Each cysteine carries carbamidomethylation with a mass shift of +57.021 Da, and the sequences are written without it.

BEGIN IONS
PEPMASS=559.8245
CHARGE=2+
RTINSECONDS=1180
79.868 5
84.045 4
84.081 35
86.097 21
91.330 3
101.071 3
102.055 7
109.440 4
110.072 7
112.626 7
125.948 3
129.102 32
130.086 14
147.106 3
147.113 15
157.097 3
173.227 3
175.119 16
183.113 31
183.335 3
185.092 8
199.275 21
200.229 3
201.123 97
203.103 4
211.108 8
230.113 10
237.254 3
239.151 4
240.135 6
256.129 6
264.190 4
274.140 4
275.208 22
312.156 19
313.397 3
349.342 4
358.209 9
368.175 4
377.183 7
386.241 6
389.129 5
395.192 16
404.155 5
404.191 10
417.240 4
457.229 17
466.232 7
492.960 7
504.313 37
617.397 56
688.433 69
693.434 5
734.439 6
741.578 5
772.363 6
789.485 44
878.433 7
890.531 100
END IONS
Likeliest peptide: EVTTAITQKK
How sure: 99%
Elemental formula: C48H87N13O17
Theoretical neutral mass: 1117.6343 Da
Precursor mass error: +0.1 ppm
Matched intensity: 72%
Bonds covered: 7 of 9
Order not fixed by the main ion series: E1-V2, T7-Q8
Marked peaks:
147.113,y1
275.208,y2
504.313,y4
617.397,y5
688.433,y6
789.485,y7
890.531,y8
129.102,y1-H2O
130.086,y1-NH3
386.241,y3-NH3
211.108,b2-H2O
312.156,b3-H2O
102.055,a1
201.123,a2
185.092,internal-TT-H2O
203.103,internal-TT
230.113,internal-TQ
256.129,internal-TTA-H2O
274.140,internal-TTA
358.209,internal-TQK
84.045,E-H2O immonium
84.081,K-NH3 immonium
86.097,L/I immonium
101.071,Q immonium

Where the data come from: The sample was prepared from Schistosoma mansoni. Digestion of the proteins employed trypsin.